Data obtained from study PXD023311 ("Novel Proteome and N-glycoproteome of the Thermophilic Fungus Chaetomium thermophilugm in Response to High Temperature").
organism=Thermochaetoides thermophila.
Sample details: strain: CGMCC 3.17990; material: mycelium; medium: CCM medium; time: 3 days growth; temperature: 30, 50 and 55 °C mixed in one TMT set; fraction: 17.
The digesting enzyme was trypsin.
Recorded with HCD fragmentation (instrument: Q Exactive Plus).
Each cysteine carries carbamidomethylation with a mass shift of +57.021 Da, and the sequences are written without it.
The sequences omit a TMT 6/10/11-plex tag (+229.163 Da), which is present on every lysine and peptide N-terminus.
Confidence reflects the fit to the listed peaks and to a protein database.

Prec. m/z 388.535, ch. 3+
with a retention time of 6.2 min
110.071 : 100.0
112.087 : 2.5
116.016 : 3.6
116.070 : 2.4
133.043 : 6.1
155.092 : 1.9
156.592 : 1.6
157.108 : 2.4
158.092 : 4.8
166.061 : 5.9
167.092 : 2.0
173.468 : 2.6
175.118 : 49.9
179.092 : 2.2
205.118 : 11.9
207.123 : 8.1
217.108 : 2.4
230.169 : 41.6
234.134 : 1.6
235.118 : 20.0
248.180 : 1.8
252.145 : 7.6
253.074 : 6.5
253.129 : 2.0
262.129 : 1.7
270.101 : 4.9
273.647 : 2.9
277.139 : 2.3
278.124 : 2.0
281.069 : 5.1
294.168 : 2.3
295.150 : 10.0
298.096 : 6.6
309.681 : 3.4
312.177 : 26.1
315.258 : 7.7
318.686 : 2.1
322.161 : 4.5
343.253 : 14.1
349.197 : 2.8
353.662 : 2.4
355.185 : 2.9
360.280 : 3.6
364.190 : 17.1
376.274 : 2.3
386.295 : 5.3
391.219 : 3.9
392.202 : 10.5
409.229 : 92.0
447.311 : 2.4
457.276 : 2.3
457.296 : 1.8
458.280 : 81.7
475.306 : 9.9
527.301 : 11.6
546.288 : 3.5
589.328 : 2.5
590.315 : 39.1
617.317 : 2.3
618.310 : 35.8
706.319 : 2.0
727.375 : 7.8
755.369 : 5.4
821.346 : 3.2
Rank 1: LN[Deamidated]CHPHR
Estimated confidence: very high
Could also be: none close
Modified residues: deamidation on N2; Bond coverage: 6 of 6; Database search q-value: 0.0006; Source protein: glutamine--fructose-6-phosphate transaminase (isomerizing) (CTHT_0003740, G0RZP9); Taxon: Chaetomium thermophilum; Measured neutral mass: 1162.583 Da
Peaks accounted for:
- Imm-H, 110.071
- Imm-R-17, 112.087
- Imm-C(cam), 133.043
- y(2)^2, 156.592
- y(1)-18, 157.108
- y(1)-17, 158.092
- y(1), 175.118
- y(3)^2, 205.118
- HP-28 internal, 207.123
- intact tag, 230.169
- HP internal, 235.118
- CH-28 internal, 270.101
- y(4)^2, 273.647
- y(2)-18, 294.168
- y(2)-17, 295.150
- CH internal, 298.096
- y(2), 312.177
- a(1), 315.258
- b(1), 343.253
- y(5)^2, 353.662
- y(3)-18, 391.219
- y(3)-17, 392.202
- y(3), 409.229
- b(2), 458.280
- y(4), 546.288
- a(3), 590.315
- b(3), 618.310
- y(5), 706.319
- a(4), 727.375
- b(4), 755.369
- y(6), 821.346